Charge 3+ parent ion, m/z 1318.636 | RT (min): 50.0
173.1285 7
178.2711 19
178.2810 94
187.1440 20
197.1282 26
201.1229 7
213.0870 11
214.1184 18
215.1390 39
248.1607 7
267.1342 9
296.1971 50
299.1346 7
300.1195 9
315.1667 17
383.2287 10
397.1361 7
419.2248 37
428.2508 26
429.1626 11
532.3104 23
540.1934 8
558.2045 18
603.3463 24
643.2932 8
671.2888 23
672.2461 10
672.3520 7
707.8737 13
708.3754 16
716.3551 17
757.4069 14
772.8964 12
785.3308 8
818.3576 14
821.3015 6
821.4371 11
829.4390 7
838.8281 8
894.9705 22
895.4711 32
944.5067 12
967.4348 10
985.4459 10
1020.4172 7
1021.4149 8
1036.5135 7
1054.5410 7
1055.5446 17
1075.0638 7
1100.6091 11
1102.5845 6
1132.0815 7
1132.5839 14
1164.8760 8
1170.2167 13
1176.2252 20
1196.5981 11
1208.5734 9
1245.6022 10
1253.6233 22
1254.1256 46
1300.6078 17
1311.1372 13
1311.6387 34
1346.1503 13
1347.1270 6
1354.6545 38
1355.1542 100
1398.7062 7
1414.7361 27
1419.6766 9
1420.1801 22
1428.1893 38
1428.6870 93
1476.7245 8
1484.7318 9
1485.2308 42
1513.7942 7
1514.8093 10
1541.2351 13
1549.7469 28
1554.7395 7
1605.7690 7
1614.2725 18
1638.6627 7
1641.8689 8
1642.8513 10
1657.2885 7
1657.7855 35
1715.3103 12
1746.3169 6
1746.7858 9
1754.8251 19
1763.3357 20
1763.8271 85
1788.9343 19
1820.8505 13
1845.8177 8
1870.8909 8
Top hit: ITVNPDSEELFSDN(deam)ENNFVFQVANERNNLALGNTK (0.75); alternatively ITVNPDSEELFSDNEN(deam)NFVFQVANERNNLALGNTK (0.10)
Positional isomers that this scan does not fully resolve.
Protein: Breast cancer type 2 susceptibility protein (BRCA2, P51587); Position in protein: 873-907; Precursor neutral mass: 3952.886 Da
Peaks accounted for for the first candidate:
* 248.1607 = y2
* 419.2248 = y4
* 532.3104 = y5
* 603.3463 = y6
* 944.5067 = y9
* 1100.6091 = y10
* 672.3520 = y12^2+
* 1414.7361 = y13
* 707.8737 = y13^2+
* 1513.7942 = y14
* 757.4069 = y14^2+
* 1641.8689 = y15
* 821.4371 = y15^2+
* 1788.9343 = y16
* 894.9705 = y16^2+
* 1075.0638 = y19^2+
* 1132.0815 = y20^2+
* 1196.5981 = y21^2+
* 1254.1256 = y22^2+
* 1311.6387 = y23^2+
* 1355.1542 = y24^2+
* 1428.6870 = y25^2+
* 1485.2308 = y26^2+
* 1549.7469 = y27^2+
* 1614.2725 = y28^2+
* 1657.7855 = y29^2+
* 1715.3103 = y30^2+
* 1763.8271 = y31^2+
* 1820.8505 = y32^2+
* 215.1390 = b2
* 428.2508 = b4
* 985.4459 = b9
* 1245.6022 = b11
* 1346.1503 = y24-H2O^2+
* 1419.6766 = y25-H2O^2+
* 1420.1801 = y25-NH3^2+
* 1476.7245 = y26-NH3^2+
* 1541.2351 = y27-NH3^2+
* 1605.7690 = y28-NH3^2+
* 1754.8251 = y31-H2O^2+
* 197.1282 = b2-H2O
* 296.1971 = b3-H2O
* 967.4348 = b9-H2O
* 187.1440 = a2
* 173.1285 = internal TV-CO
* 201.1229 = internal TV
* 213.0870 = internal PD
* 214.1184 = internal VN
* 300.1195 = internal PDS
* 315.1667 = internal TVN
* 429.1626 = internal PDSE
* 558.2045 = internal PDSEE
* 671.2888 = internal PDSEEL
* 708.3754 = y13^2+ isotope
* 895.4711 = y16^2+ isotope
* 1132.5839 = y20^2+ isotope
* 1514.8093 = y14 isotope

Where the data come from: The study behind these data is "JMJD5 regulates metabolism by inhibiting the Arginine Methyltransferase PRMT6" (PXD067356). Species listed for the study: Homo sapiens and Mus musculus. Sample conditions: genotype: JMJD5 catalytically dead mutant. The peptides result from digestion with trypsin. How were the spectra acquired? On Orbitrap Fusion Lumos, using HCD.